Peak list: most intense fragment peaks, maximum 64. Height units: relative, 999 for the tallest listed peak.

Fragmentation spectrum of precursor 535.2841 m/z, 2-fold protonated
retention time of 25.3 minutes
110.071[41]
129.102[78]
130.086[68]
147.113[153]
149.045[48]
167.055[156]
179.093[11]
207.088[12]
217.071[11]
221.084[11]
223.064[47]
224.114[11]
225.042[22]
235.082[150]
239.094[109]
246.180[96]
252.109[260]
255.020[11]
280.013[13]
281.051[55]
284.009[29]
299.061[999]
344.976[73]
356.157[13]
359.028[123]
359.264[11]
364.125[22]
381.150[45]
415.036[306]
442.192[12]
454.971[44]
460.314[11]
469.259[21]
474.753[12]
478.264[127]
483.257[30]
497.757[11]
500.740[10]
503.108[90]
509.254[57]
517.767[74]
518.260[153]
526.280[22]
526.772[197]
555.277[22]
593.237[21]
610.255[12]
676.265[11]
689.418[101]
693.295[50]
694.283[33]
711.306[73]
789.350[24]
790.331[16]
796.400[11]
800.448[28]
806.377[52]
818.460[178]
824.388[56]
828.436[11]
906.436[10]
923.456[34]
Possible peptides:
#1 NHETQTLVK - very strong
Formula: C45H76N14O16 | Error: -2.5 ppm | Cleavages seen: 7 of 8 | Source protein: Coatomer subunit beta' (COPB2, P35606) | Protein positions: 43-51 | Organism: Homo sapiens | Precursor neutral mass: 1068.554 Da
Peak labels: y1+ at 147.113; y2+ at 246.180; y3+ at 359.264; y4+ at 460.314; y6+ at 689.418; y7+ at 818.460; y8++ at 478.264; b2+ at 252.109; b3+ at 381.150; b5+ at 610.255; b6+ at 711.306; b6++ at 356.157; b7+ at 824.388; b8+ at 923.456; y1-H2O+ at 129.102; y1-NH3+ at 130.086; y7-H2O+ at 800.448; y8-H2O++ at 469.259; b2-NH3+ at 235.082; b3-NH3+ at 364.125; b6-H2O+ at 693.295; b6-NH3+ at 694.283; b7-H2O+ at 806.377; b8-NH3+ at 906.436; a2+ at 224.114; precursor-H2O++ at 526.280; precursor-NH3++ at 526.772; Imm-H at 110.071

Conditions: Sample origin: Homo sapiens. Fragmented using HCD.